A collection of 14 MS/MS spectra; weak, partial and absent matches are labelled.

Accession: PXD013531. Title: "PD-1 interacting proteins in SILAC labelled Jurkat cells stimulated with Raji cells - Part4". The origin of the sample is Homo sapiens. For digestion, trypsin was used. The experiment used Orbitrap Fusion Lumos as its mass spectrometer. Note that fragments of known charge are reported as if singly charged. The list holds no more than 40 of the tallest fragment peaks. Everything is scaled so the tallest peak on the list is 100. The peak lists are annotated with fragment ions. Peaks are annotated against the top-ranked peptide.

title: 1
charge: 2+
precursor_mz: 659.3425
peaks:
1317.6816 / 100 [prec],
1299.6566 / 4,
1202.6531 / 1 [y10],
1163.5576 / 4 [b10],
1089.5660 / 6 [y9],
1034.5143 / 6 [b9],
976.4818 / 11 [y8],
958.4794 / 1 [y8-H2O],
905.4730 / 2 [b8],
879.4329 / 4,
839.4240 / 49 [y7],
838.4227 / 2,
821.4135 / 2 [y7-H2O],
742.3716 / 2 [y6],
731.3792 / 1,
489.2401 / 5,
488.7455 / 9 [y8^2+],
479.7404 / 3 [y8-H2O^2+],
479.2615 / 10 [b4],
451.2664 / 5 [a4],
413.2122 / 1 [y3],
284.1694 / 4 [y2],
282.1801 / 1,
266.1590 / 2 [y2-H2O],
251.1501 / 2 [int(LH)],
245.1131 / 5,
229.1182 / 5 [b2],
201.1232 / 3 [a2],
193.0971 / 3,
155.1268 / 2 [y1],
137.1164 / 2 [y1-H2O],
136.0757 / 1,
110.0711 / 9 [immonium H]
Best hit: DLLHPSLEEEK(+8)
How sure: 0.99
Other candidates: n/a

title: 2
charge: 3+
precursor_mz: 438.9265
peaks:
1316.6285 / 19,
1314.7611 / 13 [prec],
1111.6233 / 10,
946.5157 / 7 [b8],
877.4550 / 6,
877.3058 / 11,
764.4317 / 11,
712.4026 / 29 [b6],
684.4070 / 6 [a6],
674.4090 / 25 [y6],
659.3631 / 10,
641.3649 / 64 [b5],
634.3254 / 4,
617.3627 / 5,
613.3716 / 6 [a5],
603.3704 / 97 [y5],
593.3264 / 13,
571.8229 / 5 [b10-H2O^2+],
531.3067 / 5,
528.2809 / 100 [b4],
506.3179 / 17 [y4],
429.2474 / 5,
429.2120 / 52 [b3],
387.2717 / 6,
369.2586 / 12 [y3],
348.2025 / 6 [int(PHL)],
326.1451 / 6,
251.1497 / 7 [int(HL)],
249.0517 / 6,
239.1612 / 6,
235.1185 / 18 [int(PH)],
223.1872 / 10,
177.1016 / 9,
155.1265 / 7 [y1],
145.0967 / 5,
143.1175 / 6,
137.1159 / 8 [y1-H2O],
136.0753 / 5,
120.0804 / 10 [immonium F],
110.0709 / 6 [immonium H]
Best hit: R(+10)FDVLAPHLTK(+8)
How sure: 0.99
Other candidates: n/a

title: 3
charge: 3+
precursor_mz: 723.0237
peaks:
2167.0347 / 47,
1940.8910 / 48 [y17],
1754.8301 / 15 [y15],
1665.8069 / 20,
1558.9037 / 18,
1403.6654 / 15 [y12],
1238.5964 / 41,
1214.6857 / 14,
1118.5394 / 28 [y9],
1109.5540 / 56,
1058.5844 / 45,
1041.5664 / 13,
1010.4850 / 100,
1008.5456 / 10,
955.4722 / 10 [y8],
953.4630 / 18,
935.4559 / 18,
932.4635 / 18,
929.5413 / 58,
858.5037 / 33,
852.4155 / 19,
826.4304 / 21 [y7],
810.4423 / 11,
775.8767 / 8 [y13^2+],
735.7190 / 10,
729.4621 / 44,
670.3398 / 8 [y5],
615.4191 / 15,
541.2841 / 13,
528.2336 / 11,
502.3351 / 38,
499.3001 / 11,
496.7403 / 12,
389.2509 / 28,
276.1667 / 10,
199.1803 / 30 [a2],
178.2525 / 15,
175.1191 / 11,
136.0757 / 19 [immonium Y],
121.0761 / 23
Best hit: ILGEGFFGEVYEGVYTNHK(+8)
How sure: 0.90
Other candidates: n/a

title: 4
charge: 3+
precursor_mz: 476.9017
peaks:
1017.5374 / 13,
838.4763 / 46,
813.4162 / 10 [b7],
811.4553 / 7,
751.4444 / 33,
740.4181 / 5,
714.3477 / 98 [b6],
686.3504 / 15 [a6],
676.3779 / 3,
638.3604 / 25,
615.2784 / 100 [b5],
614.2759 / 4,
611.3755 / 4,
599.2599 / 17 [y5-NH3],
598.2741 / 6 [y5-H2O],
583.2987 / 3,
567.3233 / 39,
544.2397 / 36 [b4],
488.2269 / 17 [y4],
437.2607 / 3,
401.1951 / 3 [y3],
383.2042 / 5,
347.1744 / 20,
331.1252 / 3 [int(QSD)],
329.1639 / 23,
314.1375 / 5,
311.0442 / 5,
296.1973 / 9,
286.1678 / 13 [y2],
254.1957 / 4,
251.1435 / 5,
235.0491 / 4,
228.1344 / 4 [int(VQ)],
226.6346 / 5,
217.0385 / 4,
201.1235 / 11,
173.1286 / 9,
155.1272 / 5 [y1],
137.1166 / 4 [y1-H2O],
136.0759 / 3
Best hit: R(+10)FDDAVVQSDMK(+8)
How sure: 0.99
Other candidates: n/a

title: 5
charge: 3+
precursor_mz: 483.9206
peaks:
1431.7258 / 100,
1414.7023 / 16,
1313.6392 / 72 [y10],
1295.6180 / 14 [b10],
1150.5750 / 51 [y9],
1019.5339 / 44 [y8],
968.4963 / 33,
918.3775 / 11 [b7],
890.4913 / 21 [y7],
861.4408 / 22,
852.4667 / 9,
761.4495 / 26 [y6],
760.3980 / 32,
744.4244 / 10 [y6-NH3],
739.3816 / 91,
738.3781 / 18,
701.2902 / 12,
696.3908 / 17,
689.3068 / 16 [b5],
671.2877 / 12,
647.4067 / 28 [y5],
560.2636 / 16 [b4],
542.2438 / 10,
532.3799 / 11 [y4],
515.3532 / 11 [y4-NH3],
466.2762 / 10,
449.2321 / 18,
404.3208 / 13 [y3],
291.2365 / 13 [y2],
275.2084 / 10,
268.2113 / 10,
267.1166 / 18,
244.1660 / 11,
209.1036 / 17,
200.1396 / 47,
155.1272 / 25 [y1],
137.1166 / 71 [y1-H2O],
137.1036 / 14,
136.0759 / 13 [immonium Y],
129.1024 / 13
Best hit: K(+8)YMEENDQLK(+8)K(+8)
How sure: 0.99
Other candidates: n/a

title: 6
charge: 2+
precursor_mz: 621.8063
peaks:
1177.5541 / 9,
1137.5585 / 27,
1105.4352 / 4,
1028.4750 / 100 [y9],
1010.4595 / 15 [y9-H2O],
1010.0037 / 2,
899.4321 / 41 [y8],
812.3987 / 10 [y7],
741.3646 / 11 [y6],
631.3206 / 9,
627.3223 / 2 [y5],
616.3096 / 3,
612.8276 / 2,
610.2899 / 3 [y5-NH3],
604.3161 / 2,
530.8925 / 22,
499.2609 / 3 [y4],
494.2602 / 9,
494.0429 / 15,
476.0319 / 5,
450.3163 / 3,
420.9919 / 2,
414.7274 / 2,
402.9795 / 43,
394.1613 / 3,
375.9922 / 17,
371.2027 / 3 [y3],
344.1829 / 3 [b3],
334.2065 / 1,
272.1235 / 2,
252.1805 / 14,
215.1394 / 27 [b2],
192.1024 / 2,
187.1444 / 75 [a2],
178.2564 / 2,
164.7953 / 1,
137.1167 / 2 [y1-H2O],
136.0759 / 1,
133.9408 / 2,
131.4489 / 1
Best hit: TIESANQQTDK(+8)
How sure: 0.99
Other candidates: n/a

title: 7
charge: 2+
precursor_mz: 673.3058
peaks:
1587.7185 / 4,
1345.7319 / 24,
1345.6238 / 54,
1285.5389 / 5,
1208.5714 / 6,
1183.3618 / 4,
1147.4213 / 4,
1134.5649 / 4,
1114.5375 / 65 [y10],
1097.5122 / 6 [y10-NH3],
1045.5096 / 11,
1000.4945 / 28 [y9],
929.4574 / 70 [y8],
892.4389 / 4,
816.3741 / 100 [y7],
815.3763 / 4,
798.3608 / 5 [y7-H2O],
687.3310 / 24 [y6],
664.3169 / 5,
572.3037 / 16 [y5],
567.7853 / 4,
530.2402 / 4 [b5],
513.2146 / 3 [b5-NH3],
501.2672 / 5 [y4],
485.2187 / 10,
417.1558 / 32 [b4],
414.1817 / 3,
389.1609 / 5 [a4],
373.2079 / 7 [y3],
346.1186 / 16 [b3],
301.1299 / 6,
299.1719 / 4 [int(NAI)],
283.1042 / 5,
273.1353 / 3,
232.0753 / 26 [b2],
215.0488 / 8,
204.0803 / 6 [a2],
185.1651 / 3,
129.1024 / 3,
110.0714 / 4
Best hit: AC(cam)NAIEDAQSTR(+10)
How sure: 0.99
Other candidates: n/a

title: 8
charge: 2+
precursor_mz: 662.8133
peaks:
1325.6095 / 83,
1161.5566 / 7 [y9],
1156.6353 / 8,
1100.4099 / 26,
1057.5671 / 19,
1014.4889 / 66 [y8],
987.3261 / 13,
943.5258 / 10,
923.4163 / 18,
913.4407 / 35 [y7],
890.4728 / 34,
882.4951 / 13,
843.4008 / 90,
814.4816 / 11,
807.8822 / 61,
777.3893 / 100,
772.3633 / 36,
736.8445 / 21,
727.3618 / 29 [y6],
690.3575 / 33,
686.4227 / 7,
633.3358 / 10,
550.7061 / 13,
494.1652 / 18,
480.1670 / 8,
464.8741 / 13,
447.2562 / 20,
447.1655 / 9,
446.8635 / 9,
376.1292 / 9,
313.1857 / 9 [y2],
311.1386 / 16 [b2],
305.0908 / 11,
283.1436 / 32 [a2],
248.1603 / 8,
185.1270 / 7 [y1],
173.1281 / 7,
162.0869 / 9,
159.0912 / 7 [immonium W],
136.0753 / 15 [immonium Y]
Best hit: YFTWDEVAQR(+10)
How sure: 0.99
Other candidates: n/a

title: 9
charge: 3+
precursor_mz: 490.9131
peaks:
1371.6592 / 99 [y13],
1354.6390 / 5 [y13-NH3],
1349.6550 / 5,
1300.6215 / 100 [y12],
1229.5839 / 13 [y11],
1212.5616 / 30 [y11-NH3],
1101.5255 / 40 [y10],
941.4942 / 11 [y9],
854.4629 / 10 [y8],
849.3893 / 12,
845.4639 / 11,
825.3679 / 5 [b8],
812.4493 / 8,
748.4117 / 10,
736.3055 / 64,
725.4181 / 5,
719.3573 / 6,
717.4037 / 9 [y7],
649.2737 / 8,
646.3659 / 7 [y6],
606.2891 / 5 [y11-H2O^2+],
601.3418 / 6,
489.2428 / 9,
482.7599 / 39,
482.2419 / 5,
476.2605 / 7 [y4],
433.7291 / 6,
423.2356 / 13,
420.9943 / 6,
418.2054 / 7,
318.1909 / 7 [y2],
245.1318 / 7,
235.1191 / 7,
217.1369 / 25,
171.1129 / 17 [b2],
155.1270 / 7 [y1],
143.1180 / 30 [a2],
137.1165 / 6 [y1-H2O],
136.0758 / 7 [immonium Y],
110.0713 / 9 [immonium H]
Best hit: VAAQC(cam)SHAAVSAYK(+8)
How sure: 0.99
Other candidates: n/a

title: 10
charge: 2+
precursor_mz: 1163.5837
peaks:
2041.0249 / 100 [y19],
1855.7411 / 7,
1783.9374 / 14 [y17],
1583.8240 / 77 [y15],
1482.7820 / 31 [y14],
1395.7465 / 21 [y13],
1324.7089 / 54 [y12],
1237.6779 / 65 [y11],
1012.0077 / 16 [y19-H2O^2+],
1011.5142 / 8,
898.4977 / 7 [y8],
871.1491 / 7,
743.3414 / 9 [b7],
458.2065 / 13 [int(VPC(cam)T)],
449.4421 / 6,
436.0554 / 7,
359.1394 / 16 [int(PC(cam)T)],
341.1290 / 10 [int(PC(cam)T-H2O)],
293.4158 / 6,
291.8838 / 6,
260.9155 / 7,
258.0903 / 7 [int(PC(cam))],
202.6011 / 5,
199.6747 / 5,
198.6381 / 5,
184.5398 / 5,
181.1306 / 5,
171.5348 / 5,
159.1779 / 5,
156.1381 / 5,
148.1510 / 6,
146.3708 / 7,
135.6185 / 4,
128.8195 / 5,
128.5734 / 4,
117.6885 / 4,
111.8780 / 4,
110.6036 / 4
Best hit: GEVPC(cam)TVTSASPLEEATLSELK(+8)
How sure: 0.90
Other candidates: n/a

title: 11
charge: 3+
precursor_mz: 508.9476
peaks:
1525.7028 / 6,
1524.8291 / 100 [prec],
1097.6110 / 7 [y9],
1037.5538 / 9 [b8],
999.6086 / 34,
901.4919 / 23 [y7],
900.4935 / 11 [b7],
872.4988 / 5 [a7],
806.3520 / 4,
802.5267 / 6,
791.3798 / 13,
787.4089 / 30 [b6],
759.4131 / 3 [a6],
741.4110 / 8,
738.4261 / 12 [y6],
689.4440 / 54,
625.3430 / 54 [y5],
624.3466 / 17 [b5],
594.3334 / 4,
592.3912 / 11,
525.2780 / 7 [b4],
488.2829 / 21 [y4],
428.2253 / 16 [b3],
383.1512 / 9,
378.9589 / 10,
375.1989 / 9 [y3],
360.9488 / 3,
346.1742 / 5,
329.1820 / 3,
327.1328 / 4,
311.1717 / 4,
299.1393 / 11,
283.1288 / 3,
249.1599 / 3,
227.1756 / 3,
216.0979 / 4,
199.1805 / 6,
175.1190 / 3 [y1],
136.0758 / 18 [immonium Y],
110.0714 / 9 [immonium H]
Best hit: (cam)-RVDPVYIHLAER
How sure: 0.60
Other candidates: RVD(cam)PVYIHLAER (0.10)
The site of the modification is ambiguous.

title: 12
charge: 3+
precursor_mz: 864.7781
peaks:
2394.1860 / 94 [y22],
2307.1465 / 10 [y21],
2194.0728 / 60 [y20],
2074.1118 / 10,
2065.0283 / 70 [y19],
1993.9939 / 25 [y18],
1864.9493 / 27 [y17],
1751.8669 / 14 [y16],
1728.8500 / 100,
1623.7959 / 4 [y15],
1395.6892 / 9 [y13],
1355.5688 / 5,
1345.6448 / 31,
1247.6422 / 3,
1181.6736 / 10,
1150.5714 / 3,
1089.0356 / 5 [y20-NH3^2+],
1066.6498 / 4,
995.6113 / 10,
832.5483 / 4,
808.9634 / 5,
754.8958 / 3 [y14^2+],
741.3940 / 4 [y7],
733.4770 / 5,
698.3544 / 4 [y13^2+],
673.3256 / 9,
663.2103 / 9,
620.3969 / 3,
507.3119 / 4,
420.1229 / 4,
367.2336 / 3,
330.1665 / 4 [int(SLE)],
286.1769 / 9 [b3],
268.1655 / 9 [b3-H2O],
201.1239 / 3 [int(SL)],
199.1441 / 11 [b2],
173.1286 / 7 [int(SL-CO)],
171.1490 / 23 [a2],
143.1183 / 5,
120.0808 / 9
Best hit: VVSLEAELQDISSQESK(+8)DEASLAK(+8)
How sure: 0.90
Other candidates: n/a

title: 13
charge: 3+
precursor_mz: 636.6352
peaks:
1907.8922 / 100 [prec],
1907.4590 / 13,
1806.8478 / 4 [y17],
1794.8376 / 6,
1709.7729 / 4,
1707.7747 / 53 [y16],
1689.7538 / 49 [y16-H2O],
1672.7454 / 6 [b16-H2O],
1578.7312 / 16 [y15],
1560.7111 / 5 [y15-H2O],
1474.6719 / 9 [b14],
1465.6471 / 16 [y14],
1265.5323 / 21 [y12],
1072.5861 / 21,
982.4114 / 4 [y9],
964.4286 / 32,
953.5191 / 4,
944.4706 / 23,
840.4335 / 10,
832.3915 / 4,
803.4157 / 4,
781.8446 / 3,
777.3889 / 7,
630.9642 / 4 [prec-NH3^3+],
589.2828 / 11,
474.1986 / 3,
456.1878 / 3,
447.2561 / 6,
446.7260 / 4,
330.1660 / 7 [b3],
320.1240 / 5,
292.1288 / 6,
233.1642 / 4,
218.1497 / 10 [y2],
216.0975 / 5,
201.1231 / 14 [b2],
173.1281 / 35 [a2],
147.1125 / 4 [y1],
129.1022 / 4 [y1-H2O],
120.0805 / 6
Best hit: TVELSIPADPANLDSEAK with a calcium ion in place of two protons (+37.947 Da) (unlocalised)
How sure: 0.90
Other candidates: n/a

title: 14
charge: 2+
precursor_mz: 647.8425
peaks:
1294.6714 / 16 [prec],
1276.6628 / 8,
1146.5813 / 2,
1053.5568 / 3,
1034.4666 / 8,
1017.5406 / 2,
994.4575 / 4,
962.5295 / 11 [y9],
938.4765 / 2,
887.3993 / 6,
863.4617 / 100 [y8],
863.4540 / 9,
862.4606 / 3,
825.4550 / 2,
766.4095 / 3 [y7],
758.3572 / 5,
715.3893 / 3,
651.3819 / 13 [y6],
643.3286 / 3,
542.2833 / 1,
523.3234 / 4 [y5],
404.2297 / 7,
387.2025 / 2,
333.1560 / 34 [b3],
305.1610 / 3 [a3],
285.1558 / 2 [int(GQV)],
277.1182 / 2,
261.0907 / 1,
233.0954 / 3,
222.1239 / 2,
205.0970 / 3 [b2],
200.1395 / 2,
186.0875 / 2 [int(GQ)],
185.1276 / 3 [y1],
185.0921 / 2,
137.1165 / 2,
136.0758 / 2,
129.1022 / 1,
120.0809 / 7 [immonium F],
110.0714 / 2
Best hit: FGQVPDQPAGLR(+10)
How sure: 0.99
Other candidates: n/a